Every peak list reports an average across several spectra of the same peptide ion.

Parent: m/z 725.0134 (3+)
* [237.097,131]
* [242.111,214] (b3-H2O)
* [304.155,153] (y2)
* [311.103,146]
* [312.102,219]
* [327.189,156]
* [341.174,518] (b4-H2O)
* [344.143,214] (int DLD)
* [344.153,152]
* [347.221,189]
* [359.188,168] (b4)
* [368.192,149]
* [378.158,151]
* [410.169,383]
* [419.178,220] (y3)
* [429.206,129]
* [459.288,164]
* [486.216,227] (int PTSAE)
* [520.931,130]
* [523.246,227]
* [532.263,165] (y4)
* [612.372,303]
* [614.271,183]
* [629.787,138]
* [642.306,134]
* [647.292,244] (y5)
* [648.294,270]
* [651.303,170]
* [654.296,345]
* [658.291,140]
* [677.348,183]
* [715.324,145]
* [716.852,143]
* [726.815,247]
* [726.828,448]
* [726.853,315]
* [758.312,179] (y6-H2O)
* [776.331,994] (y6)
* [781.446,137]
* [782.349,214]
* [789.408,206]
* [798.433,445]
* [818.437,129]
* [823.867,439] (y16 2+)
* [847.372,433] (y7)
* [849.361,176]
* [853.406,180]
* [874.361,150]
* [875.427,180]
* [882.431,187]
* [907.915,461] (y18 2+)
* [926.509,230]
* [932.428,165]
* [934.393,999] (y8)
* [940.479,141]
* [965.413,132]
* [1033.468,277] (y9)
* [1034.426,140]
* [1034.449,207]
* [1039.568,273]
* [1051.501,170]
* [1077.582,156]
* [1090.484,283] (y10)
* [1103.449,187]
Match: SATVPAPTSAEAGVSAEDLDER, 99%
Molecular formula: C89H145N25O38
Calculated monoisotopic mass: 2172.0182 Da
Residues whose order the peaks leave open: S1-V4, P5-A6, P7-A12, E21-R22

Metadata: This sample is of Zea mays origin. Peptide fragmentation: CID.